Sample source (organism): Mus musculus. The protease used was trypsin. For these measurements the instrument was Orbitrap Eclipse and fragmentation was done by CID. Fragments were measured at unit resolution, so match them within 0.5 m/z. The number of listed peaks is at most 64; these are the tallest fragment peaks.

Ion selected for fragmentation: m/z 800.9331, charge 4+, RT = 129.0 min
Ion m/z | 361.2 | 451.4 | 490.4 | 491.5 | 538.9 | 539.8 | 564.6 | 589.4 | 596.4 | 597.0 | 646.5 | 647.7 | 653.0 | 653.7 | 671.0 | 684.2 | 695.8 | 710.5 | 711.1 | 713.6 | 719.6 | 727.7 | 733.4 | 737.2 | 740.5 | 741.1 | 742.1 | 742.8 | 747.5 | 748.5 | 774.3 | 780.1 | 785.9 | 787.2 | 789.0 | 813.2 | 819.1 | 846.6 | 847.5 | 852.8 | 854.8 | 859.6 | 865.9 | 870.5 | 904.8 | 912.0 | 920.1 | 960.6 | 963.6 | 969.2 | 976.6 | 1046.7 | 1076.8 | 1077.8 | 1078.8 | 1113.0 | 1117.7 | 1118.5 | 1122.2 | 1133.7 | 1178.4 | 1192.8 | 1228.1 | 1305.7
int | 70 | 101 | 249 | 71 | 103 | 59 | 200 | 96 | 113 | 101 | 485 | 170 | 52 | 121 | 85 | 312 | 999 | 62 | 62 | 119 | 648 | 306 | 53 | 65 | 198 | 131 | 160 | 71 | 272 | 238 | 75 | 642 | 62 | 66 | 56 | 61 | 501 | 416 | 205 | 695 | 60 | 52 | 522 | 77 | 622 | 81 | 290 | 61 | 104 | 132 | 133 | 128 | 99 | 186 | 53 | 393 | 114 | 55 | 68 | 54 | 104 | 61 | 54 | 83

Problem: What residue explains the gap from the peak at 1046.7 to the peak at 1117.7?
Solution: Delta = 71.0; match: alanine (A) (residue mass 71.0).

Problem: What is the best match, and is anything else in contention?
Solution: [TMTpro]-K[TMTpro]QAADMILLDDNFASIVTGVEEGR
Probability correct: 0.99

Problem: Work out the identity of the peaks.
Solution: 361.2 (y3), 490.4 (y4), 589.4 (y5), 646.5 (y6), 747.5 (y7), 846.6 (y8), 1046.7 (y10), 1117.7 (y11), 865.9 (b2), 684.2 (b7++), 740.5 (b8++), 854.8 (b10++), 912.0 (b11++), 969.2 (b12++), 1178.4 (b16++), 491.5 (y4 M+1), 847.5 (y8 M+1), 1118.5 (y11 M+1)

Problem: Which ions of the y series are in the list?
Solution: y3, y4, y5, y6, y7, y8, y10 and y11.

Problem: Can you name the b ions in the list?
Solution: b2, b7, b8, b10, b11, b12 and b16.